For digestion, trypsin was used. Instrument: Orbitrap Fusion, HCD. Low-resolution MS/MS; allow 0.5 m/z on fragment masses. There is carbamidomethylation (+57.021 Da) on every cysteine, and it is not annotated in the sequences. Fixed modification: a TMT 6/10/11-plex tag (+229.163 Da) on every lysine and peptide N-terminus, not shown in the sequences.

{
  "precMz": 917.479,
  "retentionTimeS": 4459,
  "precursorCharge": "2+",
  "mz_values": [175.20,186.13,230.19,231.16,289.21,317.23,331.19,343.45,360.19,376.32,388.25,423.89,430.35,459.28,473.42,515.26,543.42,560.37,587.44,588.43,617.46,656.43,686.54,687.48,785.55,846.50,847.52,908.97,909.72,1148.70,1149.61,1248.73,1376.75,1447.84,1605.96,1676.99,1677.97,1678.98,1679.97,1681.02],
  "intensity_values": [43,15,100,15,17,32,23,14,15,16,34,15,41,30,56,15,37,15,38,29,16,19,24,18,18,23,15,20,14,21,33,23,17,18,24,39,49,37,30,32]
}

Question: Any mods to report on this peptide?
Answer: No, none to report.

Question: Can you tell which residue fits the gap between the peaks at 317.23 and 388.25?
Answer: The two peaks differ by 71.02; this matches alanine (A), residue mass 71.04.

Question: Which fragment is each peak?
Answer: 175.20 -> y1+, 1148.70 -> y9+, 317.23 -> b1+, 388.25 -> b2+, 459.28 -> b3+, 587.44 -> b4+, 686.54 -> b5+, 846.50 -> b6+, 289.21 -> a1+, 360.19 -> a2+, 847.52 -> b6+ 13C

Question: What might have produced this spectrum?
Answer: SAAQVCLCLGQLER
Confidence: 99%

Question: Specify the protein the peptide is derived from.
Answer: Bromodomain adjacent to zinc finger domain protein 2A (BAZ2A, Q9UIF9), residues 1653 to 1666.